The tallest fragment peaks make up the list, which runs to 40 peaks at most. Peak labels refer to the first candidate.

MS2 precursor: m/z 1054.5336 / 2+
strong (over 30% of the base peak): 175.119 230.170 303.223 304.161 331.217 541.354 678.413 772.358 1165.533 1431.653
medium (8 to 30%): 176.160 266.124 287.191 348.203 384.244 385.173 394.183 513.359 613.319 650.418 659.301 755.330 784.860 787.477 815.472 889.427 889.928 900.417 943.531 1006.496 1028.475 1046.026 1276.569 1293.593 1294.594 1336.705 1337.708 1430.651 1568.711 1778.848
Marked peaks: [(304.161, "y2"), (331.217, "b1"), (772.358, "y6"), (230.170, "whole tag"), (678.413, "b4"), (541.354, "b3"), (1431.653, "y11 M+1"), (1165.533, "y9"), (303.223, "a1"), (175.119, "y1"), (1430.651, "y11"), (650.418, "a4"), (1294.594, "y10 M+1"), (513.359, "a3"), (815.472, "b5"), (1293.593, "y10"), (943.531, "b6"), (1028.475, "y8"), (900.417, "y7"), (266.124, "int. HQ"), (889.427, "y14++"), (1046.026, "parent-NH3++"), (1276.569, "y10-NH3"), (348.203, "int. PLH"), (755.330, "y6-NH3"), (1337.708, "b9 M+1"), (1336.705, "b9"), (613.319, "int. PLHHQ"), (394.183, "int. QHQ"), (787.477, "a5")]
Plausible peptides:
1. [+229.1629]-TPLHHQHQQPQQDER (almost certain, 99%)
Mods: a TMT 6/10/11-plex tag on the N-terminus | Molecular formula: C86[13C]4H139N30[15N]O28 | Monoisotopic mass: 2107.0510 Da | Cleavages seen: 10 of 14 | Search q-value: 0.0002 | Measured neutral mass: 2107.053 Da | Order not fixed by the main ion series: P2-L3, P10-D13

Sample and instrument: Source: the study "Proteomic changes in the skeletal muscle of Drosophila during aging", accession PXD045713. Species sampled: Drosophila melanogaster. The sample: run type: fraction series; strain: w1118; material: thorax (skeletal muscle), male; mixed conditions: age 1 week and 8 weeks; fraction: 11. Proteins were cut into peptides with trypsin. Mass spectrometer: Orbitrap Fusion. Fragmentation method: HCD.